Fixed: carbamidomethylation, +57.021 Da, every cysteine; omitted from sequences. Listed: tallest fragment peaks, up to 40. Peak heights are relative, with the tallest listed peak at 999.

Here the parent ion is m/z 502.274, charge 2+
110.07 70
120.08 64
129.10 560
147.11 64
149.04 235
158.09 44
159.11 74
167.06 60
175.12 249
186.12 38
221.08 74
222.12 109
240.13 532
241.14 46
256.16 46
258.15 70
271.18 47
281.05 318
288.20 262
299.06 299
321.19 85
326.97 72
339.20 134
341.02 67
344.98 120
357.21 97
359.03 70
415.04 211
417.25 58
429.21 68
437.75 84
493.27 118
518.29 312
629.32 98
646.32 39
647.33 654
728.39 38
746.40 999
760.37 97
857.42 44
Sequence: EKVETELR
Confidence: 99%
Modified residues: none | Formula: C42H74N12O16 | Intensity explained: 56% | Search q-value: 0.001 | Species: Bos taurus | Precursor neutral mass: 1002.533 Da | Stretches of unproven order: none
Marked peaks:
- y(1), 175.12
- y(2), 288.20
- y(3), 417.25
- y(4), 518.29
- y(5), 647.33
- y(6), 746.40
- y(7) 2+, 437.75
- b(2), 258.15
- b(3), 357.21
- y(1)-NH3, 158.09
- y(2)-NH3, 271.18
- y(5)-H2O, 629.32
- b(2)-H2O, 240.13
- b(3)-H2O, 339.20
- p-H2O 2+, 493.27

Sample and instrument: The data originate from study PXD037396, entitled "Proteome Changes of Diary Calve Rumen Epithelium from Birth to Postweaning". Sample species: Bos taurus. The sample: strain: Holstein; material: rumen epithelium. Proteolysis: trypsin. Instrument: Q Exactive HF (fragmentation by HCD).